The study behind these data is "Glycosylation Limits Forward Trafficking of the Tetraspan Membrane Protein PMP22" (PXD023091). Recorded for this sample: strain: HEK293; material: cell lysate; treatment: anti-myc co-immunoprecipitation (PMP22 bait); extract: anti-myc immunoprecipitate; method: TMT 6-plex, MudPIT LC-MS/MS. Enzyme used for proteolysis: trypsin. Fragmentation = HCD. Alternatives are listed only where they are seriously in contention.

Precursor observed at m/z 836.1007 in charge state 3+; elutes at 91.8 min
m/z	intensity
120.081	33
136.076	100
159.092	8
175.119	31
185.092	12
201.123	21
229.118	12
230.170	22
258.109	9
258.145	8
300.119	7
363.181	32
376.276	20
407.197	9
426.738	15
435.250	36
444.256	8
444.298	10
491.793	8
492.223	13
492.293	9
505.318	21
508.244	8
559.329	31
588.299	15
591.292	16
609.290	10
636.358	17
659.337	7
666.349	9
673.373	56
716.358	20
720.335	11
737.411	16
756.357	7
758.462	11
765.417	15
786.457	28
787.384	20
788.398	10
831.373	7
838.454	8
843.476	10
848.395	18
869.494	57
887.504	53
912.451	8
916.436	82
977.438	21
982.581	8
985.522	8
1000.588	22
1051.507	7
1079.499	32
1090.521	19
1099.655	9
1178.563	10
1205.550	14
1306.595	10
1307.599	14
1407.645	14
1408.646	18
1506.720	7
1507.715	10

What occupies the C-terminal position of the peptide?
Arginine, symbol R.

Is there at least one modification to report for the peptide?
Yes, it is modified: a TMT 6/10/11-plex tag on the N-terminus.

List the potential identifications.
[TMT6plex]-TLDNLTIVTTDLEQEVEGMR
Estimated probability: 0.99

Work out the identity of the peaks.
y1 (175.119), int(VT) (201.123), int(LD) (229.118), whole tag (230.170), int(EQ) (258.109), y3 (363.181), b2 (444.298), y4 (492.223), b3 (559.329), y5 (591.292), b4 (673.373), y6 (720.335), a5 (758.462), b5 (786.457), y7-NH3 (831.373), y7 (848.395), b6-H2O (869.494), b6 (887.504), y8 (977.438), b7-H2O (982.581), b7 (1000.588), y9 (1090.521), b8 (1099.655), y10 (1205.550), y11 (1306.595), y11 13C (1307.599), y12 (1407.645), y12 13C (1408.646), y13 (1506.720), y13 13C (1507.715)

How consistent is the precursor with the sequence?
The calculated m/z is 836.1018, so the error is -1.3 ppm.

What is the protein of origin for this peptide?
Keratin, type I cytoskeletal 23 (KRT23, Q9C075), residues 181 to 200.